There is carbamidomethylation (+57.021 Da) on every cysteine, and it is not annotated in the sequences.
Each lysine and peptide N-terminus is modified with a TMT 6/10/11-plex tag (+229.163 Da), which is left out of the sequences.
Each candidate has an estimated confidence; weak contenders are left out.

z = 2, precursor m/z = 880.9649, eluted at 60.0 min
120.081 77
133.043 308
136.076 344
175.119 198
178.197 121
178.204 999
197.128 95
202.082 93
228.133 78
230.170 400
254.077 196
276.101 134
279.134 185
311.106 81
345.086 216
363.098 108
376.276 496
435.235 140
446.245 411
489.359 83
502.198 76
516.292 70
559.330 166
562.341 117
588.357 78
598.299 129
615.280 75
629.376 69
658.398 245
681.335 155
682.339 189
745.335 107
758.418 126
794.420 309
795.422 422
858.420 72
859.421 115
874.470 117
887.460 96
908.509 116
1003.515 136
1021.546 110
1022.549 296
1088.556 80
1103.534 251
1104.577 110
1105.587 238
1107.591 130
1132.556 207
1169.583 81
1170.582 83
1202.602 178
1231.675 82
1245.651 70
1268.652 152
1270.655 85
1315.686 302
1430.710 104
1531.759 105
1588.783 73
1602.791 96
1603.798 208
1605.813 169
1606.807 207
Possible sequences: {"TDLVSEEELNNLR": "confident, 99%"}
Mods: only the fixed ones; Elemental formula: C71[13C]4H126N19[15N]O28; Calculated monoisotopic mass: 1759.9155 Da; Error: -0.1 ppm; Matched intensity: 28%; Bond coverage: 9 of 12; Species: Mus musculus; Order taken from the database: S5-E6, N10-L12
Labelled peaks: y1 at 175.12, tag ion at 230.17, b2 at 446.25, y4 at 516.29, b3 at 559.33, y5 at 629.38, b4 at 658.40, y6 at 758.42, b6 at 874.47, y7 at 887.46, b7 at 1003.52, y9 at 1103.53, b8 at 1132.56, y10 at 1202.60, b9 at 1245.65, y11 at 1315.69, y12 at 1430.71

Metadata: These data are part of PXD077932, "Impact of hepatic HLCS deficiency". The sample material stems from Mus musculus. Conditions of this sample: run type: fraction series; material: liver; genotype: Hlcs floxed; time: 24 h fasted; tmt mix: eGFP-injected control and iCre-injected Hlcs liver knockout; fraction: 23. Enzyme: trypsin. These are HCD spectra acquired on Orbitrap Fusion Lumos.